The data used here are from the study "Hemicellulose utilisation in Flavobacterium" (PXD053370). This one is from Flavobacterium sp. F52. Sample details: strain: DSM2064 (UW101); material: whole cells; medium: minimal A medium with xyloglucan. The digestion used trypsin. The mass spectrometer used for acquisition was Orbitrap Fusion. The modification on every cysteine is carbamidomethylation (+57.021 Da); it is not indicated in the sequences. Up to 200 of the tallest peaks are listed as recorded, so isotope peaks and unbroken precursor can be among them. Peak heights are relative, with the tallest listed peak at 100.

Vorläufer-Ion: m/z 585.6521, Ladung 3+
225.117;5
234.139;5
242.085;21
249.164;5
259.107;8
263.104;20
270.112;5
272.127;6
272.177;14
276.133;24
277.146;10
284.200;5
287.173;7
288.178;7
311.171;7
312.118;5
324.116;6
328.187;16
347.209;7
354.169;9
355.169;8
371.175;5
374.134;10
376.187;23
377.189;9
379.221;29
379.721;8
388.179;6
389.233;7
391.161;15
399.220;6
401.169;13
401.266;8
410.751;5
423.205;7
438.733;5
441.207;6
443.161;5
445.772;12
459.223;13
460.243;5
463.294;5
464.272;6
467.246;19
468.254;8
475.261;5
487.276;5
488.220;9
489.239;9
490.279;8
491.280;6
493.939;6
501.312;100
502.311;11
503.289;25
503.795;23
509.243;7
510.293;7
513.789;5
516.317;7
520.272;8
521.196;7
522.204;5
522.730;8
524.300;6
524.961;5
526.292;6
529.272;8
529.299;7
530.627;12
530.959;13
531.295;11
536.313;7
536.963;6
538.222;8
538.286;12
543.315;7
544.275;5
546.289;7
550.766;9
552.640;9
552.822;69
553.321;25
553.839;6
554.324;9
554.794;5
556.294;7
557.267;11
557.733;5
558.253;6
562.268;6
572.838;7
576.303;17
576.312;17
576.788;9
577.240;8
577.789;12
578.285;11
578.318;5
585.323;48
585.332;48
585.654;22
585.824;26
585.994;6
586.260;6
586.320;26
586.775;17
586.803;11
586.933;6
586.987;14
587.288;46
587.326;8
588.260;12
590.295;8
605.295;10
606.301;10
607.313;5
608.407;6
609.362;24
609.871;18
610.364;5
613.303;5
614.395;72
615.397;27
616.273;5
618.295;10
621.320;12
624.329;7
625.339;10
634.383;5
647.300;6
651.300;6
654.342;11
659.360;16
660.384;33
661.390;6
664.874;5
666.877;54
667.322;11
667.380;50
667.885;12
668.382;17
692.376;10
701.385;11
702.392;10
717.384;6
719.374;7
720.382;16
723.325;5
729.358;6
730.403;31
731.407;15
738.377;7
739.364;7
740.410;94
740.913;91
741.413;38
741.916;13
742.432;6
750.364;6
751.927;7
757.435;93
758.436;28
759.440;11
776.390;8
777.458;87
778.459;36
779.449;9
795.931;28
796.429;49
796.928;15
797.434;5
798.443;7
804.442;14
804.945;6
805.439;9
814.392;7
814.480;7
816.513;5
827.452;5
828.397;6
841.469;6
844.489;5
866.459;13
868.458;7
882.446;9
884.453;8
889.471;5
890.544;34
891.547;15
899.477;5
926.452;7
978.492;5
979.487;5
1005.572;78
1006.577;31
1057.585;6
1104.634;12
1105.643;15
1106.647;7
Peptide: FQFDIVDLYITKPR
Chance of being right: 0.99
Lower-ranked matches: none in contention
PTMs: none | Monoisotopic mass: 1753.9403 Da | Error: -3.3 ppm | Cleavages seen: 10 of 13 | Neutral mass: 1753.934 Da
Annotated peaks:
b2-NH3: 259.107
internal FD: 263.104
b2: 276.133
internal DIV: 328.187
internal FDI: 376.187
internal FDI iso1: 377.189
y6++: 389.233
internal QFD: 391.161
b3: 423.205
y7++: 445.772
y4: 501.312
y4 iso1: 502.311
y8++: 503.289
y8++ iso1: 503.795
b4-NH3: 521.196
b4-NH3 iso1: 522.204
b4: 538.222
y9++: 552.822
y9++ iso1: 553.321
p+++: 585.654
y10++: 609.362
y5: 614.395
y5 iso1: 615.397
y11++: 666.877
y11++ iso1: 667.380
y11++ iso2: 667.885
y11++ iso3: 668.382
y12++: 740.410
y12++ iso1: 740.913
y12++ iso2: 741.413
y12++ iso3: 741.916
y6: 777.458
y6 iso1: 778.459
y13-NH3++: 795.931
y13-NH3++ iso1: 796.429
y13-NH3++ iso2: 796.928
y13-NH3++ iso3: 797.434
y13++: 804.442
y13++ iso1: 804.945
y7: 890.544
y7 iso1: 891.547
b8: 978.492
b8 iso1: 979.487
y8: 1005.572
y8 iso1: 1006.577
y9: 1104.634
y9 iso1: 1105.643
y9 iso2: 1106.647